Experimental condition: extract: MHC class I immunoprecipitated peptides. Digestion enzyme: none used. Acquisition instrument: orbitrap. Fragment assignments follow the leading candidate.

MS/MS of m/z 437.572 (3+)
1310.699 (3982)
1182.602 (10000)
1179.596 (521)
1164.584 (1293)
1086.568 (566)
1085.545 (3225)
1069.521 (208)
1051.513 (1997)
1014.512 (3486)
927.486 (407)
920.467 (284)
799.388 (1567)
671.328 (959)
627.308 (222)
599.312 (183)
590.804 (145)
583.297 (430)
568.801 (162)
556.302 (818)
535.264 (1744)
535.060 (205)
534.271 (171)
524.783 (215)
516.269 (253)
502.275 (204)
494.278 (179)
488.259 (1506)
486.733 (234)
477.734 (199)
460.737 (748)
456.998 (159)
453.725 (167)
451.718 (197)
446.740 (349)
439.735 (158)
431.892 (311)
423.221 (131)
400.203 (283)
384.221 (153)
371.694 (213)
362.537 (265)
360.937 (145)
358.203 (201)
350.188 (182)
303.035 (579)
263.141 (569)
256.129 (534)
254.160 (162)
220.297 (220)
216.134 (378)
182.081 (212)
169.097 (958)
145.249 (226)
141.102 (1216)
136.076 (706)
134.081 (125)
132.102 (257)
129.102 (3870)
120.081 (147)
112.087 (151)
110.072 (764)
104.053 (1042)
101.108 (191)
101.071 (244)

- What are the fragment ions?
  y1 +L	132.102
y2 +M	263.141
y3 +H	400.203
y4 +R	556.302
y5 +D	671.328
y6 +Q	799.388
y7 +K	927.486
y8 +S	1014.512
y9 +A	1085.545
y10 +P	1182.602
b4	384.221
b9++	524.783
b10 +M	1179.596
y9-H2O++	534.271
y10-H2O	1164.584
y10-NH3++	583.297
b9-NH3++	516.269
a1	101.108
parent-NH3+++	431.892
parent	1310.699
PA-CO internal	141.102
PA internal	169.097
SK internal	216.134
PAS internal	256.129
PASKQD internal	627.308
Q immonium	101.071
M immonium	104.053
H immonium	110.072
R-NH3 immonium	112.087

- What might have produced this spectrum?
  KPASKQDRHML
P(correct): 0.99
Not ruled out: none

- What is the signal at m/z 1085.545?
  The ion observed at m/z 1085.545 is y9. It represents the last 9 residues (ASKQDRHML), charge 1+.